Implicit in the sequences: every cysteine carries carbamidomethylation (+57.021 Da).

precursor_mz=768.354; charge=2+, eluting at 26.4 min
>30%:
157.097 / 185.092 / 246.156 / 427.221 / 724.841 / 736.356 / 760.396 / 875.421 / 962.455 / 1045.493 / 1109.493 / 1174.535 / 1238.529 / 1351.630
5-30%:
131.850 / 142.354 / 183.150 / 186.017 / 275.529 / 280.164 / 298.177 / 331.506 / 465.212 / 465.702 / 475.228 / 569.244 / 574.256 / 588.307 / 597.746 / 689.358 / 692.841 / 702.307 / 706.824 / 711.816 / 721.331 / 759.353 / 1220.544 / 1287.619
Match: SPLEM[+15.9949]SDATLNDAR
Posterior probability: 99%
Monoisotopic mass: 1534.6933 Da | Protein's organism: Ferrimicrobium acidiphilum | Order not shown by the fragments: N11-D12, A13-R14
Labelled peaks:
962.455 → y9
1109.493 → y10
724.841 → y13(2+)
1045.493 → y10-CH4SO
1238.529 → y11
246.156 → y2
1174.535 → y11-CH4SO
760.396 → y7
185.092 → b2
875.421 → y8
427.221 → b4
736.356 → precursor-CH4SO(2+)
1351.630 → y12
157.097 → a2
298.177 → b3
475.228 → y4
1287.619 → y12-CH4SO
588.307 → y5
692.841 → y13-CH4SO(2+)
689.358 → y6
759.353 → precursor-H2O(2+)
574.256 → b5
280.164 → b3-H2O

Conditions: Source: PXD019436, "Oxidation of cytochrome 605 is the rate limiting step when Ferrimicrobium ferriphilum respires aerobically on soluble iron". The sample analysed here came from Ferrimicrobium acidiphilum DSM 19497. Conditions of this sample: strain: DSM 19497; material: cells. The proteins underwent trypsin digestion. Instrument: Orbitrap Fusion, HCD.